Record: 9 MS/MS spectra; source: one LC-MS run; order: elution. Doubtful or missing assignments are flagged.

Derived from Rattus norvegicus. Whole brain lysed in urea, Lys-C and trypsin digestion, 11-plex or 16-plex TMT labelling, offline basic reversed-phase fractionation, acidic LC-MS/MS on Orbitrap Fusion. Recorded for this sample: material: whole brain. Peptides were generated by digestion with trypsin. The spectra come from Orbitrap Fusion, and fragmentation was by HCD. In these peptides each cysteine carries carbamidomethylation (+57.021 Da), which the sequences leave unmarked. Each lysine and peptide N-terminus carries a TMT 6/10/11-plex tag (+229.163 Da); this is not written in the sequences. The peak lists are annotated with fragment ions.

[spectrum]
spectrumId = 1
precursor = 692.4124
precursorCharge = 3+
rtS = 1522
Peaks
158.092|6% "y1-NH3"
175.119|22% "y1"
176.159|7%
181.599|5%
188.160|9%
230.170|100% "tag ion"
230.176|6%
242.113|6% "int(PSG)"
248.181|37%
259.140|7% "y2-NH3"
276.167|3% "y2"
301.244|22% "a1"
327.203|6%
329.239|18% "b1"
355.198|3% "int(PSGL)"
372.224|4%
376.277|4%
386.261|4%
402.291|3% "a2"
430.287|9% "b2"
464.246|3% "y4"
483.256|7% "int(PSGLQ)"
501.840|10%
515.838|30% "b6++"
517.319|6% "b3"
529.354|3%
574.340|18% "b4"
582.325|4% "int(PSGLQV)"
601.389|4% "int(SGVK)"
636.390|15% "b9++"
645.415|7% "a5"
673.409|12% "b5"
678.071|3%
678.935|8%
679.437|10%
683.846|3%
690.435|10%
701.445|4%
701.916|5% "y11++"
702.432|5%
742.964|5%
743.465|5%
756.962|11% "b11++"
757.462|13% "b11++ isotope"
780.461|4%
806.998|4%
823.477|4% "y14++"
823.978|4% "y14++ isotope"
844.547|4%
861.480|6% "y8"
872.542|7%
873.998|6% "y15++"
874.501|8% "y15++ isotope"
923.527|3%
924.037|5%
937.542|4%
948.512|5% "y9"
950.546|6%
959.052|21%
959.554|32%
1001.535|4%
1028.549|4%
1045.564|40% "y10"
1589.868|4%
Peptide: VTSGVKPSGLQVSTTR [0.99]
Monoisotopic mass: 2074.2152 Da
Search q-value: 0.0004
Precursor neutral mass: 2074.215 Da

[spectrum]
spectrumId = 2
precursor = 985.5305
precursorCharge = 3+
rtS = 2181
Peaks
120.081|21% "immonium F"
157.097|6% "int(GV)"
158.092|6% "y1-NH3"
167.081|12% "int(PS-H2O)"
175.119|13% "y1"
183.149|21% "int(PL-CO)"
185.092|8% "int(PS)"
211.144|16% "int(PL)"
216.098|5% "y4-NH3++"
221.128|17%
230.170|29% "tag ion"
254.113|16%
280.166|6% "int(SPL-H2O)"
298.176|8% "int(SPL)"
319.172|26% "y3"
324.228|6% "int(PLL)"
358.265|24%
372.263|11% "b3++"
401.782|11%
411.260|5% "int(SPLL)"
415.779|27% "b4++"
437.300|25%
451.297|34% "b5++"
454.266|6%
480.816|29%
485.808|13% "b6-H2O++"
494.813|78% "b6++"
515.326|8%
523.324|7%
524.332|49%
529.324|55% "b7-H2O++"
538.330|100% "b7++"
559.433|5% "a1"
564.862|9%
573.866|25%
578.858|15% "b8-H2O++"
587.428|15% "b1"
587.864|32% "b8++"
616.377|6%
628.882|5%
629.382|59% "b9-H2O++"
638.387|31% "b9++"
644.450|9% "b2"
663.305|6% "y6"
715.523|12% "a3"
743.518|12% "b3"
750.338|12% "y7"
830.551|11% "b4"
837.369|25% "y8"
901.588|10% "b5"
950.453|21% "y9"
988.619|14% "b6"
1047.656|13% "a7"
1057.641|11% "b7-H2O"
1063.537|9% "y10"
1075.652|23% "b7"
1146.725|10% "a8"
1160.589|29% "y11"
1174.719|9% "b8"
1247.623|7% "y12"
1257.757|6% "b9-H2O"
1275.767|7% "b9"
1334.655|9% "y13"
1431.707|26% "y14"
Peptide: KGVSASSVTFTPSSPLLSSSQEGSR [0.99]
Monoisotopic mass: 2953.5762 Da
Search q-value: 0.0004
Precursor neutral mass: 2953.570 Da

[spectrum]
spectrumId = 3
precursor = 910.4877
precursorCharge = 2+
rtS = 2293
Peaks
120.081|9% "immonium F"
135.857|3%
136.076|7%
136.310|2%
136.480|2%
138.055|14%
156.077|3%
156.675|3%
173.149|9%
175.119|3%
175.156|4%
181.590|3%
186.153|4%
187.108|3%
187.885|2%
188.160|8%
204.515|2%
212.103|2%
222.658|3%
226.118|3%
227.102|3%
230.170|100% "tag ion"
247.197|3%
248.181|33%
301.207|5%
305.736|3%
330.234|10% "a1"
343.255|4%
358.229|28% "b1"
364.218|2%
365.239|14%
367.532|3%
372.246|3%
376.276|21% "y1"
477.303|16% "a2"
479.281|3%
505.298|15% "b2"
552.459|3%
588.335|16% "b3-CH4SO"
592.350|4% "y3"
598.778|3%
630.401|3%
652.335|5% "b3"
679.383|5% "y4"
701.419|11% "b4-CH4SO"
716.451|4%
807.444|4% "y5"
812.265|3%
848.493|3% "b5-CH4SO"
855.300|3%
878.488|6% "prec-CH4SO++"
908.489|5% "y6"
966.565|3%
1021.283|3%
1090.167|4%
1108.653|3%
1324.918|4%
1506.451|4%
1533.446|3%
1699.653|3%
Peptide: QFM(ox)IFTQSSEK [0.99]
Monoisotopic mass: 1818.9592 Da
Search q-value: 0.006
Precursor neutral mass: 1818.961 Da

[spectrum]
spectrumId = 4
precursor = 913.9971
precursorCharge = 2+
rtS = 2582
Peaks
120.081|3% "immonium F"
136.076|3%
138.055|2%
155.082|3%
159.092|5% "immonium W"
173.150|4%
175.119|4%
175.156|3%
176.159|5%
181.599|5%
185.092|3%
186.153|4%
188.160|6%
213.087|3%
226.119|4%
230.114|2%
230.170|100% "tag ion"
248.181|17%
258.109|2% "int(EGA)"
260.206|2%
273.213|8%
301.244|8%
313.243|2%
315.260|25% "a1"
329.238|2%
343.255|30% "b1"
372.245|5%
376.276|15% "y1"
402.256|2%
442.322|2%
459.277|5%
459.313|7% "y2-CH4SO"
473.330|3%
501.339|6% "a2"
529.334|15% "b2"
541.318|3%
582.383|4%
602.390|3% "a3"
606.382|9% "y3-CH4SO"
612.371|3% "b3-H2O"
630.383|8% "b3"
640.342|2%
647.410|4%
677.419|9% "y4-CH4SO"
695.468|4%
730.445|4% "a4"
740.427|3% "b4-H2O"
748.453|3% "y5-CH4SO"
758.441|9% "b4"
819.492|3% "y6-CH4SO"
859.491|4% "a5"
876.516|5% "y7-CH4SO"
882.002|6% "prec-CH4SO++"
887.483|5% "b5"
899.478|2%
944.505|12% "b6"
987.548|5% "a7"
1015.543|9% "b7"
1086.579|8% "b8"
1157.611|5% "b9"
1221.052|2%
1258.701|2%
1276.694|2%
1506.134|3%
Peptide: LWTQEGAAAFM(ox)K [0.99]
Monoisotopic mass: 1825.9802 Da
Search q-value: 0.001
Precursor neutral mass: 1825.980 Da

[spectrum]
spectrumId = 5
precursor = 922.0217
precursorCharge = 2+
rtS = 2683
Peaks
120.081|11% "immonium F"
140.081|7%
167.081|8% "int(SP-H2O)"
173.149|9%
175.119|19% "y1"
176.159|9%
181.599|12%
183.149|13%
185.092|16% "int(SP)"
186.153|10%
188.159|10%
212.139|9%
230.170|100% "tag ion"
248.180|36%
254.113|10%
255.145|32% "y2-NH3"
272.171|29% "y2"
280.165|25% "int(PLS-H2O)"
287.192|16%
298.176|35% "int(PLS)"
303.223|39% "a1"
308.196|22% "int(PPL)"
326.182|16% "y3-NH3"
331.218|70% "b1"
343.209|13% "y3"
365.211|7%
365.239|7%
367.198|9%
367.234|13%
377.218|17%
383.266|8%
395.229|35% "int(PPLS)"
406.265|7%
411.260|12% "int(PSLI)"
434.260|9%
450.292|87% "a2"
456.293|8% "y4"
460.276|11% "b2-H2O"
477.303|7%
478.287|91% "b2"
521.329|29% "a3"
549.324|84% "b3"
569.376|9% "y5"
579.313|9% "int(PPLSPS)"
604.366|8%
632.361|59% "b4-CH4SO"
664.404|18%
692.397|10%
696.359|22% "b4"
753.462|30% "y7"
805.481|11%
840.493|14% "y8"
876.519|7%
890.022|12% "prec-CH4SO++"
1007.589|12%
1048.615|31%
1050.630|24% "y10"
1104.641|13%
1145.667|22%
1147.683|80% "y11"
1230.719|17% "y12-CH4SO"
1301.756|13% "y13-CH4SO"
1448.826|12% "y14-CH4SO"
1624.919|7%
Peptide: TFAM(ox)PPLSPSLIAPR [0.99]
Monoisotopic mass: 1842.0276 Da
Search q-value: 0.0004
Precursor neutral mass: 1842.029 Da

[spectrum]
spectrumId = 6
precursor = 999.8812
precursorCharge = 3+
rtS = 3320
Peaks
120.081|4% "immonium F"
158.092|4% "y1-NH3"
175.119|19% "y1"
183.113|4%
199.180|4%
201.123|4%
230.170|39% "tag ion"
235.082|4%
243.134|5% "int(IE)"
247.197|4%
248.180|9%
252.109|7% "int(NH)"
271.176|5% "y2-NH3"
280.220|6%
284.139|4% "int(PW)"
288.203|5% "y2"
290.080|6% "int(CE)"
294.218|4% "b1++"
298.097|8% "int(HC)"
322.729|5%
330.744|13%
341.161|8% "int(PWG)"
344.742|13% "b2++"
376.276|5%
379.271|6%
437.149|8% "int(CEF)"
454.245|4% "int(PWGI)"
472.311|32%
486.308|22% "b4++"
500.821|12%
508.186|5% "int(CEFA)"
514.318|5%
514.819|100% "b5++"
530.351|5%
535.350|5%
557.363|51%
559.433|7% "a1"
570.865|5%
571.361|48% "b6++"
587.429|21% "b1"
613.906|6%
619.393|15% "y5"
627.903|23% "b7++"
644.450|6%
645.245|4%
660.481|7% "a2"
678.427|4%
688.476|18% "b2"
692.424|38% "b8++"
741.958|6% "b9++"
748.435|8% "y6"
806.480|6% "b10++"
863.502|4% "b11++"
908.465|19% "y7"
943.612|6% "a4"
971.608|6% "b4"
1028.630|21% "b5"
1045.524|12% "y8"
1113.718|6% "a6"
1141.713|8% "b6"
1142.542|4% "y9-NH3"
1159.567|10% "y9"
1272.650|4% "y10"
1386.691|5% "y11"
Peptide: KTPWGIIEVENLNHCEFALLR [0.99]
Monoisotopic mass: 2996.6312 Da
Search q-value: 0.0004
Precursor neutral mass: 2996.622 Da

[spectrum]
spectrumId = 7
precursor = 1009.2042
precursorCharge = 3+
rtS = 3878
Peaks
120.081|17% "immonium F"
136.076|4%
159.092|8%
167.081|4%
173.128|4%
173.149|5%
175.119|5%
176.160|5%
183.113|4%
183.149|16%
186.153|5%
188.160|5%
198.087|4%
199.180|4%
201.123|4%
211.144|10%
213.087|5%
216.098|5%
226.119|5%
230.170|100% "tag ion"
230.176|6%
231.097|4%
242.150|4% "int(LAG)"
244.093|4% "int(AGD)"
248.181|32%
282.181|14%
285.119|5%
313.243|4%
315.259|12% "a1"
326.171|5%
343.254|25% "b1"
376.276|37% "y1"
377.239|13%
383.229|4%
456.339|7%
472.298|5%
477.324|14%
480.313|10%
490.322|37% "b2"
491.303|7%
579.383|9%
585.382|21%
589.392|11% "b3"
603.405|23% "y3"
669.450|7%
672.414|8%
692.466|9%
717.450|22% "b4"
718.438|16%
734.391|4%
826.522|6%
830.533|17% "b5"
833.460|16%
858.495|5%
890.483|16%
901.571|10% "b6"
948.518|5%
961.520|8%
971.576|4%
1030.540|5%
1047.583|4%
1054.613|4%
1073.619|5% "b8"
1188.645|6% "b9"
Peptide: LFVQLAGDDMEVSATELM(ox)NILNK [0.60]; LFVQLAGDDM(ox)EVSATELMNILNK [0.30]
The peaks do not settle the modification site.
Precursor neutral mass: 3024.591 Da

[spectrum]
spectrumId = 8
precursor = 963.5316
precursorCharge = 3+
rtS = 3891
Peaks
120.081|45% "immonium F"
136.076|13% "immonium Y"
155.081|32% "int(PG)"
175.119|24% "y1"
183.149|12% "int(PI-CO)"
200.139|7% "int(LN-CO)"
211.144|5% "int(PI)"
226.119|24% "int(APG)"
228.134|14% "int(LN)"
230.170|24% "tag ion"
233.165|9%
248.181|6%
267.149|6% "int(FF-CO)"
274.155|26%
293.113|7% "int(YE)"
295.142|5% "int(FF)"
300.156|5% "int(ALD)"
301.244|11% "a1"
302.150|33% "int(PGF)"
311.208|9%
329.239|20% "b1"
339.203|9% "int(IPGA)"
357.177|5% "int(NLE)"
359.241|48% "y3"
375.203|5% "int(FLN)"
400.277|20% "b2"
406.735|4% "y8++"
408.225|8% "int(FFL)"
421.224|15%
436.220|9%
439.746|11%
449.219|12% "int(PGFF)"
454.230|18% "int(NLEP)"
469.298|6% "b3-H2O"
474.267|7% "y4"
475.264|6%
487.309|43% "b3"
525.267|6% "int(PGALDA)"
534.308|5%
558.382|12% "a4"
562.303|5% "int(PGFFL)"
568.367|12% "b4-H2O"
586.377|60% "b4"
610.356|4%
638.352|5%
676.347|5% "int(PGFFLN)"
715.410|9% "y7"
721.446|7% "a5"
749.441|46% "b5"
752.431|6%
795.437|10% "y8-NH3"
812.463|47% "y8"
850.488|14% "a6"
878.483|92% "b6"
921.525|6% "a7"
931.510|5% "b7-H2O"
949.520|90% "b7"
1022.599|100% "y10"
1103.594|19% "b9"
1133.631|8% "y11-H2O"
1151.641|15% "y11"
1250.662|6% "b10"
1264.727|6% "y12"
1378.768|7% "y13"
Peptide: VASVYEAPGFFLNLEPIPGALDALR [0.99]
Monoisotopic mass: 2887.5687 Da
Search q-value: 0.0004
Precursor neutral mass: 2887.573 Da

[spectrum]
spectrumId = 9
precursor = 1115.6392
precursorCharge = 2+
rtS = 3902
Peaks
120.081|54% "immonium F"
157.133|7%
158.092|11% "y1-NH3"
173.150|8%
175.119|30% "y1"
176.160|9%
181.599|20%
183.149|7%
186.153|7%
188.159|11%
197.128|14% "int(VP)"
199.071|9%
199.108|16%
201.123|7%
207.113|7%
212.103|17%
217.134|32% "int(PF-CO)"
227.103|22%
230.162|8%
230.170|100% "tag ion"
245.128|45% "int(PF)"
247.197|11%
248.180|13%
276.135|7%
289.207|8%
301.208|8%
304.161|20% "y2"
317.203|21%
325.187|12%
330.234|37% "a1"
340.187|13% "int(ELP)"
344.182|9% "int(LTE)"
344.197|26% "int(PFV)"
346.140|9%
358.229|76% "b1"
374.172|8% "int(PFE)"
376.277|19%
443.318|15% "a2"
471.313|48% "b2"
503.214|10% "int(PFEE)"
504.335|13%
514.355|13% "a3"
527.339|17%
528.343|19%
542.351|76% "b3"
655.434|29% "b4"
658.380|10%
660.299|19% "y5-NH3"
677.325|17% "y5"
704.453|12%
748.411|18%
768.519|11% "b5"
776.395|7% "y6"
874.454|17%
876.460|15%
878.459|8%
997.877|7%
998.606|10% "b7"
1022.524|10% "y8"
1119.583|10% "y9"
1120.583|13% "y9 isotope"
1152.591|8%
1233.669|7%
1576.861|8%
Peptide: QLAILTELPFVVPFEER [0.99]
Monoisotopic mass: 2229.2612 Da
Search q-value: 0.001
Precursor neutral mass: 2229.264 Da